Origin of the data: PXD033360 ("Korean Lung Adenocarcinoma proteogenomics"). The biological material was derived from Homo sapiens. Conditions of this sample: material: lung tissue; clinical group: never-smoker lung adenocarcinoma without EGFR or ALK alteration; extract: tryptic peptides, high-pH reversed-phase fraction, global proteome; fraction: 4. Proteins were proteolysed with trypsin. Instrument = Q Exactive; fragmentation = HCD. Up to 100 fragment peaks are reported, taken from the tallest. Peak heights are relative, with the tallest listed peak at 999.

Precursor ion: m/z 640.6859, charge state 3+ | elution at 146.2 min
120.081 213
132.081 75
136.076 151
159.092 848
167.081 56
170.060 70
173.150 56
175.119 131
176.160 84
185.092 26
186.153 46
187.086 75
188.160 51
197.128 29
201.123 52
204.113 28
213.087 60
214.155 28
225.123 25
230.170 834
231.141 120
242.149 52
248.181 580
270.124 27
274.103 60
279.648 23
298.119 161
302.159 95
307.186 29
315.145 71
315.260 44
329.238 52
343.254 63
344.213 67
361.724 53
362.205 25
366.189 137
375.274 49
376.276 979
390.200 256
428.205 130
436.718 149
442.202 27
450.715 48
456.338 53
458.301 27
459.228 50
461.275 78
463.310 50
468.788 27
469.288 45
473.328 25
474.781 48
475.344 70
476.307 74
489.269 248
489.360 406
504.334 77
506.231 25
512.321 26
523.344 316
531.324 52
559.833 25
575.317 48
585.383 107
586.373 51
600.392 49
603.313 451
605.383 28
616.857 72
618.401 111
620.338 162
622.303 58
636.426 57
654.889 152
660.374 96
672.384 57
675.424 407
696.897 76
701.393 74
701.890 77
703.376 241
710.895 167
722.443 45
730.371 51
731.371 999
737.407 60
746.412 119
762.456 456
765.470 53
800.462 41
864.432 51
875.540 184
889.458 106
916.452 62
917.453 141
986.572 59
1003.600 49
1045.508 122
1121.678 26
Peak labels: {"376.276": "y1 +K(+229.16)", "489.360": "y2 +L", "618.401": "y3 +E", "675.424": "y4 +G", "762.456": "y5 +S", "875.540": "y6 +L", "1003.600": "y7 +Q", "390.200": "b1 +(+229.16)-C(+57.02)", "489.269": "b2 +V", "603.313": "b3 +N", "731.371": "b4 +Q", "917.453": "b5 +W", "1045.508": "b6 +Q", "600.392": "y3-H2O", "986.572": "y7-NH3", "362.205": "a1", "461.275": "a2", "575.317": "a3", "703.376": "a4", "889.458": "a5", "201.123": "internal LS", "214.155": "internal QL-CO", "242.149": "internal QL", "274.103": "internal SGE", "315.145": "internal QW", "159.092": "W immonium", "230.170": "whole tag"}
Possible peptides:
1. (+229.16)-C(+57.02)VNQWQLSGELK(+229.16) (confidence 99%)
Chemical formula: C79[13C]8H140N20[15N]2O24S
Monoisotopic mass: 1919.0341 Da
Precursor error: +0.9 ppm
Share of listed intensity explained: 56%
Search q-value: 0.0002
Protein's organism: Homo sapiens
Residues the ladder does not order: none